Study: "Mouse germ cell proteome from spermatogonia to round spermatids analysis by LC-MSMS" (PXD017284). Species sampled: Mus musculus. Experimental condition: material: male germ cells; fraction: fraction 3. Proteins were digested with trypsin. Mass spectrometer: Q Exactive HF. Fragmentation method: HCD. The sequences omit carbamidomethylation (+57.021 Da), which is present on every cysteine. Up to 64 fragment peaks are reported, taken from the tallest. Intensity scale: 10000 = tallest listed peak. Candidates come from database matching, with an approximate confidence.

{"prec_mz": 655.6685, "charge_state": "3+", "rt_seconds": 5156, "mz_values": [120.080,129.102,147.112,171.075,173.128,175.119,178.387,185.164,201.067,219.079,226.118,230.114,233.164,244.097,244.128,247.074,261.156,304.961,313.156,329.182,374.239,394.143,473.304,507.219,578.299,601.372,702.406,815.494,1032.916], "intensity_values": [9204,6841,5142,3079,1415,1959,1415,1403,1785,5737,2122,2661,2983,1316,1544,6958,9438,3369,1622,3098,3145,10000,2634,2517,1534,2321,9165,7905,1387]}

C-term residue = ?
K, lysine.

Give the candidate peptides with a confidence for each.
N[Deamidated]MFLVGEGDSVITQVLNK
Estimated probability: 98%
Next best: -

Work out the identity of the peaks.
147.112 y1 | 261.156 y2 | 374.239 y3 | 473.304 y4 | 601.372 y5 | 702.406 y6 | 815.494 y7 | 247.074 b2 | 394.143 b3 | 507.219 b4 | 129.102 y1-H2O | 244.128 y2-NH3 | 219.079 a2 | 230.114 TQ internal | 329.182 TQV internal | 120.080 Imm-F

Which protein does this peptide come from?
PC4 and SFRS1-interacting protein (Psip1, Q99JF8), residues 423 to 440.

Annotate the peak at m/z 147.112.
That peak, m/z 147.112, is y1: the last residue (K), charge 1+.

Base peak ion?
The ion at m/z 394.143 is b3, corresponding to the first 3 residues (NMF), charge 1+.